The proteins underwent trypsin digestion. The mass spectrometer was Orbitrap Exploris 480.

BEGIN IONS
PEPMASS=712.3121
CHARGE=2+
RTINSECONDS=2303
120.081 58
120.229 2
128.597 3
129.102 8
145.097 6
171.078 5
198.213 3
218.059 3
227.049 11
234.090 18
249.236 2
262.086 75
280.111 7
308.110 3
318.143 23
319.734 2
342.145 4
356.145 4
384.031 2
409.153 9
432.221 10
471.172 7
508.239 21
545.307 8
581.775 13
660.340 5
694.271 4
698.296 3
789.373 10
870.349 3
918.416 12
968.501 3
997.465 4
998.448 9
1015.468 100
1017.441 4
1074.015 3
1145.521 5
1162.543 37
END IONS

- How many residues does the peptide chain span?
  12 residues in total.

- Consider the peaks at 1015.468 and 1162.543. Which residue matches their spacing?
  The match is phenylalanine (F): gap 147.075, residue mass 147.068.

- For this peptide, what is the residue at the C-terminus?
  K, that is, lysine.

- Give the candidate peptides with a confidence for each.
  TC(cam)FPEEDLNGNK
ID confidence: firm

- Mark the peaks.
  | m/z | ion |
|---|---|
| 120.081 | imm(F) |
| 129.102 | y1-H2O |
| 234.090 | a2 |
| 262.086 | b2 |
| 356.145 | PEE internal |
| 409.153 | b3 |
| 432.221 | y4 |
| 471.172 | PEED internal |
| 508.239 | y9 2+ |
| 545.307 | y5 |
| 581.775 | y10 2+ |
| 660.340 | y6 |
| 698.296 | PEEDLN internal |
| 789.373 | y7 |
| 918.416 | y8 |
| 997.465 | y9-H2O |
| 998.448 | y9-NH3 |
| 1015.468 | y9 |
| 1145.521 | y10-NH3 |
| 1162.543 | y10 |

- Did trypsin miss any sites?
  No site was missed.

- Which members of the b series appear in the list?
  b2 and b3.

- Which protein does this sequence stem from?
  Endo-chitosanase C (csnC, Q2U5P1, Aspergillus oryzae), residues 191 to 202.

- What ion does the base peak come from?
  The peak at m/z 1015.468 belongs to y9, i.e. the last 9 residues (PEEDLNGNK), charge 1+.